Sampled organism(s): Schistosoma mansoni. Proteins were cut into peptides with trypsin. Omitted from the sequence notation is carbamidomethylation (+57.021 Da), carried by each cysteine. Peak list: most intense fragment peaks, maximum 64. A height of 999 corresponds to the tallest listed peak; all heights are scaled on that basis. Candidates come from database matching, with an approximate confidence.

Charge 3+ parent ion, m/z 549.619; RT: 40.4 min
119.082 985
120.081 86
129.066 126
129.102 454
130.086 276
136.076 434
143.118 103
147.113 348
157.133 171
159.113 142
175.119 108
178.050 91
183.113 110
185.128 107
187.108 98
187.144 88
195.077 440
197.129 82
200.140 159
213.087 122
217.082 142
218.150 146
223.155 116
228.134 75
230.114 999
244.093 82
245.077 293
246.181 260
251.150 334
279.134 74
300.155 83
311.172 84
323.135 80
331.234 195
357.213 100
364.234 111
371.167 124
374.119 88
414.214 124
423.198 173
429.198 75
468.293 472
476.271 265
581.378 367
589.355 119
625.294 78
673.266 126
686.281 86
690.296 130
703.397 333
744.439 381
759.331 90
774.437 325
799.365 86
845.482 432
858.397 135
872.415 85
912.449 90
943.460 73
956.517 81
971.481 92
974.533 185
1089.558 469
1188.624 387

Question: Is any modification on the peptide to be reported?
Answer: The answer is no.

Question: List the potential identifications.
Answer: TQTQVDETYLHLAK (almost certain, 99%)

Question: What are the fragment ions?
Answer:
230.114	b2
468.293	y4
1089.558	y9
129.102	y1-H2O
136.076	Imm-Y
845.482	y7
1188.624	y10
744.439	y6
581.378	y5
147.113	y1
251.150	int(LH)
245.077	int(DE)
130.086	y1-NH3
331.234	y3
974.533	y8
200.140	y2-H2O
218.150	y2
217.082	int(DE-CO)
414.214	int(YLH)
213.087	b2-NH3
223.155	int(LH-CO)
364.234	int(LHL)
956.517	y8-H2O
228.134	int(QV)
Another precursor seems to contribute: LADEEDQAANLTEVK (3+), giving b2 185.128, y2 246.181, b3 300.155, b4 429.198, y4 476.271, y5 589.355, b6 673.266, y6 703.397, y7 774.437